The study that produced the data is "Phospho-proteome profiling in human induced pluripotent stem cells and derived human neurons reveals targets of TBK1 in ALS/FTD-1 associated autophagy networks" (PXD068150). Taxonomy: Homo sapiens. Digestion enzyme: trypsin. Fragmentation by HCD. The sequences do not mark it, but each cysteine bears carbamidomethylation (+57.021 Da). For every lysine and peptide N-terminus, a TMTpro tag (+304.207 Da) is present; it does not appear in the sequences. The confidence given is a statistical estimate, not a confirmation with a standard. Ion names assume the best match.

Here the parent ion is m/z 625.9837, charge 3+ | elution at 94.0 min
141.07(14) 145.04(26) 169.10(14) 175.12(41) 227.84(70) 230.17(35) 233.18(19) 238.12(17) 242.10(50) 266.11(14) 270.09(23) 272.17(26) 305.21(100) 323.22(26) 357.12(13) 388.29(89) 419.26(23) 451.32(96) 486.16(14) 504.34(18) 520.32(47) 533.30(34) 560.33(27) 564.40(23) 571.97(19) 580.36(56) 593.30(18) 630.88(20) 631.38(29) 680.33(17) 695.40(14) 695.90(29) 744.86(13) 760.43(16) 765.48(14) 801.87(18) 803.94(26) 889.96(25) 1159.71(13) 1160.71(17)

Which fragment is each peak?
451.32 is y1 | 564.40 is y2 | 765.48 is y4 | 419.26 is b1 | 533.30 is b2 | 680.33 is b3 | 305.21 is tag ion

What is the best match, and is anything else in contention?
NNM[Oxidation]NDDSSNLK - confident, 99%